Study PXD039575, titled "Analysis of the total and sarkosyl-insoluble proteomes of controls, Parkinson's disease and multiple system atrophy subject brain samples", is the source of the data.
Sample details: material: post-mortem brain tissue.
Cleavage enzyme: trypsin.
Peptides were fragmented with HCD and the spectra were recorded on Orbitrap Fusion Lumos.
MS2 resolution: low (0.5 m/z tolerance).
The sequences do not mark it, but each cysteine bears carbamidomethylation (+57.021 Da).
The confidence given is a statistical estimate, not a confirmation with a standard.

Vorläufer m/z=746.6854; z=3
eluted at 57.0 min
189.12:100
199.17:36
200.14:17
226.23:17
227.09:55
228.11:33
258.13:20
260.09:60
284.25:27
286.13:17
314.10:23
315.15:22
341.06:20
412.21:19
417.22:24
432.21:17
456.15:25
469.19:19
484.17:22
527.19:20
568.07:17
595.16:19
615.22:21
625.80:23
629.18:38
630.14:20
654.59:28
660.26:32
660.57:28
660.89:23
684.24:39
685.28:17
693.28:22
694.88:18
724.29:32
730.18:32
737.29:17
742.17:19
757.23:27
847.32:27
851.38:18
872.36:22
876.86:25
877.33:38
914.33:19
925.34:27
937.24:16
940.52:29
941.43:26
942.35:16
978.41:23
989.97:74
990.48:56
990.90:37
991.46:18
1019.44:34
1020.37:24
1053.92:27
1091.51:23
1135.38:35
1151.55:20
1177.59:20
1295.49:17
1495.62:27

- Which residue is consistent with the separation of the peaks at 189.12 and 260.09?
  The match is alanine (A): gap 70.97, residue mass 71.04.

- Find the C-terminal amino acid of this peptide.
  Serine, symbol S.

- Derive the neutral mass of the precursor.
  By the relation M = (m/z − 1.00728) × 3, M is 2237.034 Da.

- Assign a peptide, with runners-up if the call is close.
  MGAPESGLAEYLFDKHTLGDS (high, 99%)

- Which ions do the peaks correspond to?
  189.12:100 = b2+
199.17:36 = unassigned
200.14:17 = unassigned
226.23:17 = unassigned
227.09:55 = unassigned
228.11:33 = unassigned
258.13:20 = unassigned
260.09:60 = b3+
284.25:27 = unassigned
286.13:17 = unassigned
314.10:23 = unassigned
315.15:22 = unassigned
341.06:20 = unassigned
412.21:19 = unassigned
417.22:24 = unassigned
432.21:17 = unassigned
456.15:25 = unassigned
469.19:19 = unassigned
484.17:22 = unassigned
527.19:20 = unassigned
568.07:17 = unassigned
595.16:19 = unassigned
615.22:21 = unassigned
625.80:23 = unassigned
629.18:38 = y6+
630.14:20 = unassigned
654.59:28 = unassigned
660.26:32 = y18+++
660.57:28 = unassigned
660.89:23 = unassigned
684.24:39 = b13++ or y19+++
685.28:17 = unassigned
693.28:22 = unassigned
694.88:18 = unassigned
724.29:32 = unassigned
730.18:32 = unassigned
737.29:17 = unassigned
742.17:19 = unassigned
757.23:27 = y7+
847.32:27 = unassigned
851.38:18 = unassigned
872.36:22 = y8+
876.86:25 = unassigned
877.33:38 = y16++
914.33:19 = unassigned
925.34:27 = b10-H2O+
937.24:16 = unassigned
940.52:29 = unassigned
941.43:26 = unassigned
942.35:16 = unassigned
978.41:23 = unassigned
989.97:74 = y18++
990.48:56 = unassigned
990.90:37 = unassigned
991.46:18 = unassigned
1019.44:34 = y9+
1020.37:24 = y9+ 13C
1053.92:27 = y20++
1091.51:23 = unassigned
1135.38:35 = unassigned
1151.55:20 = unassigned
1177.59:20 = unassigned
1295.49:17 = y11+
1495.62:27 = y13+

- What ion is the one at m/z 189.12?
  Identity of m/z 189.12: b2+ - the first 2 residues (MG), charge 1+.

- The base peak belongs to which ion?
  m/z 189.12: b2+, the first 2 residues (MG), charge 1+.

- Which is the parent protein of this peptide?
  Ferritin heavy chain (FTH1, P02794), residues 159 to 179.